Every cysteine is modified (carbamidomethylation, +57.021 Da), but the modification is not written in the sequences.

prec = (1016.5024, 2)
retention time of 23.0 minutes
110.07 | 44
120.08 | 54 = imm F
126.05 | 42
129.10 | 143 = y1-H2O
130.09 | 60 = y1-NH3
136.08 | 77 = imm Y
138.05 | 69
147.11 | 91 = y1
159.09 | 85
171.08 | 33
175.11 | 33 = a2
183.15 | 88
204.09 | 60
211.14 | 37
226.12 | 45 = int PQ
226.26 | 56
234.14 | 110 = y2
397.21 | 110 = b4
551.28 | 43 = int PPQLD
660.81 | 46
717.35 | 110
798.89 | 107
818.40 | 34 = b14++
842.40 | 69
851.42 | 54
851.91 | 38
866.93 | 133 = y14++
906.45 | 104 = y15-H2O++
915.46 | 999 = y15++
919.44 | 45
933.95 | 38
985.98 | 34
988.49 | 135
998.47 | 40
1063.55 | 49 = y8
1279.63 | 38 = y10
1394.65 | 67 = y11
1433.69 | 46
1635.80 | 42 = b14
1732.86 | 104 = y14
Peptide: TTPPQLDTDRSYFLYSK
Posterior probability: 0.99
Lower-ranked matches: none close
Calculated monoisotopic mass: 2030.9949 Da; Precursor error: -2.3 ppm; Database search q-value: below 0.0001; Residues whose order the peaks leave open: Q5-L6, T8-D9, R10-L14

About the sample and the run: The sample was digested using trypsin. Instrument for these spectra: Orbitrap Exploris 480.